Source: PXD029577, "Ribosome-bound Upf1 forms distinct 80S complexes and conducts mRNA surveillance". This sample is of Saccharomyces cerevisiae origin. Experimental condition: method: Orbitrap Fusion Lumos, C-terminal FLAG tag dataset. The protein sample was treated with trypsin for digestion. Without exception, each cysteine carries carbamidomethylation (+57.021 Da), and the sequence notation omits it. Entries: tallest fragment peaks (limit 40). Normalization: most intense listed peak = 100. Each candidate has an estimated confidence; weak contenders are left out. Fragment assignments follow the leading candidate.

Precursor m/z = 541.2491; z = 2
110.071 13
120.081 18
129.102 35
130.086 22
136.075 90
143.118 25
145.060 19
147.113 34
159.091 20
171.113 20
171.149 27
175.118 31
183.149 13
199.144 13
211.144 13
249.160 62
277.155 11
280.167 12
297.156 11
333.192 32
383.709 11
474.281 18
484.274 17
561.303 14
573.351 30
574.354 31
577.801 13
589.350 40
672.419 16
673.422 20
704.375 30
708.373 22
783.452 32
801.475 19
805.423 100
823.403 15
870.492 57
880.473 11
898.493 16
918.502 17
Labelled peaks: imm. F 120.081, y1-H2O 129.102, y1-NH3 130.086, b2 145.060, y1 147.113, imm. W 159.091, y2 333.192, y4 561.303, y5 708.373, y6 823.403
First choice: SGNDFDLWK
Reliability: 99%
Close rivals: n/a
PTMs: none | Precursor mass error: -3.7 ppm | Intensity explained: 22% | Order taken from the database: S1-G2, D6-L7